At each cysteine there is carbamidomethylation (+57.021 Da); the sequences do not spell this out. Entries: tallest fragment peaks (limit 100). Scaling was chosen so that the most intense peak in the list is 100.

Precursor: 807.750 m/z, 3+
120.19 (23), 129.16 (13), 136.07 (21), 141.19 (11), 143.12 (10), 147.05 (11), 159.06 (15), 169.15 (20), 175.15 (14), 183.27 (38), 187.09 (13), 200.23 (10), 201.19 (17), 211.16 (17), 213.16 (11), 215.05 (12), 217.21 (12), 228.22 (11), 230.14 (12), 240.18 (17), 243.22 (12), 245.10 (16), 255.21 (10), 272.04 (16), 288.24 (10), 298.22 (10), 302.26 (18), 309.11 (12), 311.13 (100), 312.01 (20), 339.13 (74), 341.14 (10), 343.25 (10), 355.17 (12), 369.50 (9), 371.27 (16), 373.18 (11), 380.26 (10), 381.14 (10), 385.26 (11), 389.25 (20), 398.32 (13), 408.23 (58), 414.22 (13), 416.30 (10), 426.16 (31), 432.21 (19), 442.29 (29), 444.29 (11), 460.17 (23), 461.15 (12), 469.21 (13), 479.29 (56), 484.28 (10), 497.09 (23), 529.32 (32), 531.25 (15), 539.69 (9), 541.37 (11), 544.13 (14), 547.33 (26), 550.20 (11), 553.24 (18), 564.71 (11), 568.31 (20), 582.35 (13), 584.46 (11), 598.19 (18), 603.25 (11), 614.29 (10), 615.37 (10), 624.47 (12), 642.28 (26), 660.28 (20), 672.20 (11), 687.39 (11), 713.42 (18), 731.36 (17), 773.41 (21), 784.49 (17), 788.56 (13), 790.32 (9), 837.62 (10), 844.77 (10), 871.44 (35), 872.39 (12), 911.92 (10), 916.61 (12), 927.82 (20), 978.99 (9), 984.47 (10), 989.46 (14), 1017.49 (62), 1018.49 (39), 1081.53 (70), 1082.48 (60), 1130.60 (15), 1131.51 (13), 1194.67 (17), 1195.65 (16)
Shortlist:
* (pyro)-QGAVSAAPFGSASILPISWM(ox)YIR | very strong
Mods: cyclisation to pyroglutamate on the N-terminus and oxidation on M20
Calculated mass: 2420.2199 Da
Bonds covered: 10 of 22
Order not fixed by the main ion series: Q1-V4, P8-I14, S18-W19, M20-Y21
Annotation: 311.13 a_4 | 339.13 b_4 | 1081.53 y_8 | 1082.48 y_8 M+1 | 408.23 b_5-18 | 871.44 y_6 | 426.16 b_5 | 120.19 Imm-F | 136.07 Imm-Y | 568.31 b_7 | 598.19 y_4 | 1194.67 y_9 | 1195.65 y_9 M+1 | 159.06 Imm-W | 175.15 y_1 | 872.39 y_6 M+1 | 550.20 b_7-18 | 984.47 y_7 | 288.24 y_2 | 614.29 b_14^2+

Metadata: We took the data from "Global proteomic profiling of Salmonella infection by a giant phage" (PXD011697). Organism: Salmonella phage SPN3US. Sample details: material: cells; medium: M9CA medium with glucose. Proteins were digested with trypsin. Acquired on Orbitrap Fusion Lumos. Fragment m/z values are accurate only to about 0.5.